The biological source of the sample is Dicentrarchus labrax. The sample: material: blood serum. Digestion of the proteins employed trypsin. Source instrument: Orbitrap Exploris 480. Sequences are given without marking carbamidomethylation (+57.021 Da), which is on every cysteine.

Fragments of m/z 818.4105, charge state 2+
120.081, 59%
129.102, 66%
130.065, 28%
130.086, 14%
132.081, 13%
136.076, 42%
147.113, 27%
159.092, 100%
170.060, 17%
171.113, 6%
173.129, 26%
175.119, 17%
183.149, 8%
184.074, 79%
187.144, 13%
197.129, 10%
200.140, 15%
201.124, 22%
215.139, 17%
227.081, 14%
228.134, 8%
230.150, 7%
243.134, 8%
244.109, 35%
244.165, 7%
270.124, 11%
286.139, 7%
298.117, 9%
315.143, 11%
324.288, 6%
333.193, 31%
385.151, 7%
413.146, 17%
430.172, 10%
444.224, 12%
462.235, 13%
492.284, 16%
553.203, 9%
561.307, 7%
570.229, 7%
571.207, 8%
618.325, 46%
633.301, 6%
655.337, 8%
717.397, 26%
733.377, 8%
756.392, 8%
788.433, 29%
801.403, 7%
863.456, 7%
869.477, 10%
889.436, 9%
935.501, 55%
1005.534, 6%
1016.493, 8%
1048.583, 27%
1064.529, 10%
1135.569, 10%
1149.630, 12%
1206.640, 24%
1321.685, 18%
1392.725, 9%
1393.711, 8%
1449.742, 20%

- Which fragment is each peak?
  y1 +K = 147.113 | y2 +W = 333.193 | y3 +E = 462.235 | y4 +V = 561.307 | y5 +G = 618.325 | y6 +V = 717.397 | y7 +A = 788.433 | y8 +F = 935.501 | y9 +I = 1048.583 | y10 +T = 1149.630 | y11 +G = 1206.640 | y12 +D = 1321.685 | y13 +A = 1392.725 | y14 +G = 1449.742 | b2 +WG = 244.109 | b3 +A = 315.143 | b4 +D = 430.172 | y1-H2O = 129.102 | y1-NH3 = 130.086 | y3-H2O = 444.224 | b6-H2O = 570.229 | int AV = 171.113 | int TI-CO = 187.144 | int TI-H2O = 197.129 | int TI = 215.139 | int AVG = 228.134 | int GVE = 286.139 | F immonium = 120.081 | W immonium = 159.092

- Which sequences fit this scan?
  WGADGTIFAVGVEWK (high)

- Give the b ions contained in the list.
  b2, b3 and b4.

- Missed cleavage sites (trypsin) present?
  No missed sites.

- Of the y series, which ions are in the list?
  y1, y2, y3, y4, y5, y6, y7, y8, y9, y10, y11, y12, y13 and y14.

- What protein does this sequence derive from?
  Fibrinogen C-terminal domain-containing protein (LOC127374614, A0A8C4DSV2), residues 233 to 247.